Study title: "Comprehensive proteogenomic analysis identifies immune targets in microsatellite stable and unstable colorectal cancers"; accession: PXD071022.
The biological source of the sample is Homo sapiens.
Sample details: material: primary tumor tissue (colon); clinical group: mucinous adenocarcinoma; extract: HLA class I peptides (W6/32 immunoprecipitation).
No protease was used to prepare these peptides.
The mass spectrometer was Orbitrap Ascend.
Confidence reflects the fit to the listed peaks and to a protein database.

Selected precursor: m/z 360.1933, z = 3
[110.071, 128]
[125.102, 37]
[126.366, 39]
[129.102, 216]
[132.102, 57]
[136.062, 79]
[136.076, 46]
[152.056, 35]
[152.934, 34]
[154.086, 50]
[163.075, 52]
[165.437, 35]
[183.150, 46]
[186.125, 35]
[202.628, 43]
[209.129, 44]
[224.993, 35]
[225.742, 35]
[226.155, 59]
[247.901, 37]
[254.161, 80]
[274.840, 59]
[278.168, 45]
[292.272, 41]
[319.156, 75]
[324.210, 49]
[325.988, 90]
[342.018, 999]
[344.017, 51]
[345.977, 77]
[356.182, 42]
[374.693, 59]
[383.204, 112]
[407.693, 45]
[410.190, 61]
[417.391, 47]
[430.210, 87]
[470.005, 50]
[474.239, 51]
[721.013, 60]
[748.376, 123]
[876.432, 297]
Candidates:
  KPPNSSHQAL 0.90
Elemental formula: C46H75N15O15
Precursor error: +1.3 ppm
Matched intensity: 24%
Bonds covered: 4 of 9
Source protein: Histone deacetylase 9 (HDAC9, Q9UKV0)
Protein positions: 386-395
Neutral mass: 1077.558 Da
Peaks accounted for: 132.102 is y1 +L, 226.155 is b2 +KP, 748.376 is b7, 374.693 is b7(2+), 876.432 is b8 +Q, 474.239 is b9(2+) +A, 209.129 is b2-17, 430.210 is b8-17(2+), 110.071 is immonium H